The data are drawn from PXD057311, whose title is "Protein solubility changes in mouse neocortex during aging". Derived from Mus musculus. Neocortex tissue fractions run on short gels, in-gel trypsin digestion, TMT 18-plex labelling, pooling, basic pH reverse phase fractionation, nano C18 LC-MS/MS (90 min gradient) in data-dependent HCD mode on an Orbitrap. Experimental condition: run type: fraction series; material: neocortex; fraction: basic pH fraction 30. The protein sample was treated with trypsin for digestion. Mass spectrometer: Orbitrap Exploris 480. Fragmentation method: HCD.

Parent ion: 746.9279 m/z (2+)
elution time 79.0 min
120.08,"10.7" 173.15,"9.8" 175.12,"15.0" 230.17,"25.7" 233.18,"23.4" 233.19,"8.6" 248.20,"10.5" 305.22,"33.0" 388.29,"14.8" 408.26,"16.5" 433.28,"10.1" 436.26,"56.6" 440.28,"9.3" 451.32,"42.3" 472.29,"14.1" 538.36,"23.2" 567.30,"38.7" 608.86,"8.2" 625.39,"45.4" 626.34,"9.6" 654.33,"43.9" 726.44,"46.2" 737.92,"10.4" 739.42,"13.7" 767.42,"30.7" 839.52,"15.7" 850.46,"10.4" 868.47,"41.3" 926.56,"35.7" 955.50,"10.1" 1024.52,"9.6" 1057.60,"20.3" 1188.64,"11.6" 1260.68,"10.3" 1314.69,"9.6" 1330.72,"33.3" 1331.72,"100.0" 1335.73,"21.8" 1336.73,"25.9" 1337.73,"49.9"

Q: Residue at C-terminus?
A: It is lysine (K).

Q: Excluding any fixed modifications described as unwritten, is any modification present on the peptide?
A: The answer is yes: a TMTpro tag on the N-terminus and a TMTpro tag on K8.

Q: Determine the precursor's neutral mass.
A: Multiplying (m/z − 1.00728) by 2 gives a neutral mass of 1491.841 Da.

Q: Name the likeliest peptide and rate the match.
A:
1) [+304.2071]-MMSLTSSK[+304.2071]	almost certain

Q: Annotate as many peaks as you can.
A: b1 (436.26), y4 (726.44), y3 (625.39), b3 (654.33), y1 (451.32), b5 (868.47), b2 (567.30), y6 (926.56), tag ion (305.22), b4 (767.42), y2 (538.36), y7 (1057.60), a1 (408.26), y5 (839.52), a4 (739.42), prec-18^2+ (737.92), b5-18 (850.46), b6 (955.50), a3 (626.34), b7-18 (1024.52)

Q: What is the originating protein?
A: Serine protease HTRA1 (Htra1, Q9R118), residues 387 to 394.

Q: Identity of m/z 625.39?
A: The ion at m/z 625.39 is y3, corresponding to the last 3 residues (SSK), charge 1+.

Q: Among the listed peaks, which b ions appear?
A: b1, b2, b3, b4, b5 and b6.

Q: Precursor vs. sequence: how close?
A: Expected m/z 746.9216; deviation +8.5 ppm.